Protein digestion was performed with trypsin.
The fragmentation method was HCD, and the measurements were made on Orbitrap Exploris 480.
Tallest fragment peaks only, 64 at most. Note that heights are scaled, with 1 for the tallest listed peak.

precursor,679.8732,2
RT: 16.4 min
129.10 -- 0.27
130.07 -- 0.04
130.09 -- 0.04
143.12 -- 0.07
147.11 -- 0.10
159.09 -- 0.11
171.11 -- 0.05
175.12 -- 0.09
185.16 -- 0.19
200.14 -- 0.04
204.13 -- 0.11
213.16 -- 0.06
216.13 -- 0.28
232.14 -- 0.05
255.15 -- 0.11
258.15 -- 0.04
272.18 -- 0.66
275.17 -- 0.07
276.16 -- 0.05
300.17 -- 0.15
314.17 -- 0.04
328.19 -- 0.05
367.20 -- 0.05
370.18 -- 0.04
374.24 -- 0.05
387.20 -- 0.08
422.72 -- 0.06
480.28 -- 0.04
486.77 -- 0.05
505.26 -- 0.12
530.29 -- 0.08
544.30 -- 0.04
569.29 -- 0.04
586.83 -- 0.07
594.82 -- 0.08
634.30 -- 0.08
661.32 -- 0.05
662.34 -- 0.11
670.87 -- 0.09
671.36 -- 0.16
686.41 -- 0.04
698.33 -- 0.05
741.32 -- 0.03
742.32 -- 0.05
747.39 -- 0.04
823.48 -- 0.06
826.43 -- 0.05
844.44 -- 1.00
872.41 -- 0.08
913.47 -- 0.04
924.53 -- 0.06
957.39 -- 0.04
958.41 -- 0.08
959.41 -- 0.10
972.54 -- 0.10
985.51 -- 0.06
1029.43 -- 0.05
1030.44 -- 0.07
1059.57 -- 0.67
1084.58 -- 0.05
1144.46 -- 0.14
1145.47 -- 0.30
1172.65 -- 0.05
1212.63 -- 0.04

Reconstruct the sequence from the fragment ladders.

Precursor record: m/z 679.8732 | charge 2+ | neutral mass 1357.732 Da.

y series from the C-terminal end, starting value H2O + H+ (19.018):
y1 147.11: +128.09 = K
y2 276.16: +129.05 = E
y4 505.26: +229.10 = maybe Q + T; order not shown
y5 634.30: +129.04 = E
y6 747.39: +113.09 = L/I
y7 844.44: +97.05 = P
y8 972.54: +128.10 = K
y9 1059.57: +87.03 = S
y10 1172.65: +113.08 = L/I
MH+ minus the last y ion: 186.09 = W

Series: b; read from: N-terminus; start: a proton (1.007):
b2 300.17: +299.16 = maybe L/I + W; order not shown
b3 387.20: +87.03 = S
b? 1212.63: +825.43 = a gap, left open
(MH+ - H2O) less the final b ion: 128.10 = K

Reading, N- to C-terminus: WLSKPLE{229.10}EK (unresolved stretches are given as masses). I and L are not distinguished.

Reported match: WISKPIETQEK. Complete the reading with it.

The gap of 229.10 is TQ, calculated 229.106.
Its calculated mass is 1357.724 Da, and the precursor gives 1357.732.

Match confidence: 99%
Annotated peaks: 147.11 y1; 276.16 y2; 505.26 y4; 634.30 y5; 747.39 y6; 844.44 y7; 422.72 y7++; 972.54 y8; 486.77 y8++; 1059.57 y9; 530.29 y9++; 1172.65 y10; 586.83 y10++; 300.17 b2; 387.20 b3; 1212.63 b10; 129.10 y1-H2O; 130.09 y1-NH3; 258.15 y2-H2O; 826.43 y7-H2O; 272.18 a2; 670.87 p-H2O++; 671.36 p-NH3++; 216.13 int SK; 569.29 int PIETQ; 698.33 int PIETQE; 159.09 imm W